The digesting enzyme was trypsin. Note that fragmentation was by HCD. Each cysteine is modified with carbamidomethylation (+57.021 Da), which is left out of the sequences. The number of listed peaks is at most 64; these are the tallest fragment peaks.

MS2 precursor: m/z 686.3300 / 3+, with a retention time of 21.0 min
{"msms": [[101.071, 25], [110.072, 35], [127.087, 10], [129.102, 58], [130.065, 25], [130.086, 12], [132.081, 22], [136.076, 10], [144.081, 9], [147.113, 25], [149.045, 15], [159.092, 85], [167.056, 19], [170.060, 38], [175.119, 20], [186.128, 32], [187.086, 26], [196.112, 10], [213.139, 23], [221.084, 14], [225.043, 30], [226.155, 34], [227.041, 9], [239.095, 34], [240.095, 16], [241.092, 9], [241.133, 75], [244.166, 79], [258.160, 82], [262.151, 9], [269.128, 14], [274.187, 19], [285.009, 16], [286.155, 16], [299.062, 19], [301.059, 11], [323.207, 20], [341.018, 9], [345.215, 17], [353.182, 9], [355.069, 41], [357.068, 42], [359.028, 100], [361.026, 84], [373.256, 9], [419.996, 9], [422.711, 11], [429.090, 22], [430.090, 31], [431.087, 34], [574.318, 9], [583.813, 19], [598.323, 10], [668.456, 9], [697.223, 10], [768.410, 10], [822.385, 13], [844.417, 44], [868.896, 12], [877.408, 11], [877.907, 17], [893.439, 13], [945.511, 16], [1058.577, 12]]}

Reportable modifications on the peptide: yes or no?
No modifications to list.

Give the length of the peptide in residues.
A total of 17 residues.

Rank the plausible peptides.
- WVQDSMDHLDKQTQTPK, confident, 99%

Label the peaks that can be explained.
immonium W (159.092); a2 (258.160); y2 (244.166); y1-H2O (129.102); immonium H (110.072); y2-H2O (226.155); y1 (147.113); immonium Q (101.071); y3 (345.215); y15-NH3(2+) (877.907); y8 (945.511); b2 (286.155); y14(2+) (822.385); y1-NH3 (130.086); y9 (1058.577); y15-H2O(2+) (877.408); y10(2+) (598.323); y5 (574.318)

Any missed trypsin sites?
1 in total, after K11.